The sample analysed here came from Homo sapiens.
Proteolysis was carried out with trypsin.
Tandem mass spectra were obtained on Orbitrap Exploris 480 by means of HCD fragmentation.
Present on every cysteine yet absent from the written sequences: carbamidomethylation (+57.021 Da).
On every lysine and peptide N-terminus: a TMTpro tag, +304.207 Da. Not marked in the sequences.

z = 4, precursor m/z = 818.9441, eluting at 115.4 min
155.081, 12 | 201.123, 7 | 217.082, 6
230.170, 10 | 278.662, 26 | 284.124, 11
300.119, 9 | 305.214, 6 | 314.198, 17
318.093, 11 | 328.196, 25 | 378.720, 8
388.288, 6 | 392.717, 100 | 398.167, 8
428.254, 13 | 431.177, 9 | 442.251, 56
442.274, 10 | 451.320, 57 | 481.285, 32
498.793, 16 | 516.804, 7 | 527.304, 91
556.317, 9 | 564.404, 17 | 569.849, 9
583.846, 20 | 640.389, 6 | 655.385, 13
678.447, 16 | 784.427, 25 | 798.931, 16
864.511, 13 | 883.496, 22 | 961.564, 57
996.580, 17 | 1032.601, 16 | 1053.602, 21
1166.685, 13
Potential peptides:
- HNVEVLGILSDDVETDTVAPGENLK [99%]
Modified residues: only the fixed ones
Chemical formula: C130[13C]14H236N32[15N]4O49
Monoisotopic mass: 3271.7433 Da
Precursor error: +1.2 ppm
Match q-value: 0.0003
Protein's organism: Homo sapiens
Measured neutral mass: 3271.747 Da
Stretches of unproven order: S10-D12, V13-V18, G21-E22
Peaks accounted for: 392.717 is b4^2+, 527.304 is b7^2+, 451.320 is y1, 961.564 is y6, 442.251 is b5^2+, 481.285 is y6^2+, 278.662 is b2^2+, 784.427 is b4, 328.196 is b3^2+, 883.496 is b5, 1053.602 is b7, 583.846 is b8^2+, 996.580 is b6, 564.404 is y2, 678.447 is y3, 798.931 is b12^2+, 1032.601 is y7, 498.793 is b6^2+, 864.511 is y5, 1166.685 is b8, 655.385 is b3, 155.081 is PG internal, 284.124 is PGE internal, 318.093 is SDD internal, 442.274 is b1, 556.317 is b2, 431.177 is LSDD internal, 398.167 is PGEN internal, 201.123 is LS internal, 516.804 is y7^2+, 305.214 is whole tag, 217.082 is TD internal, 640.389 is b9^2+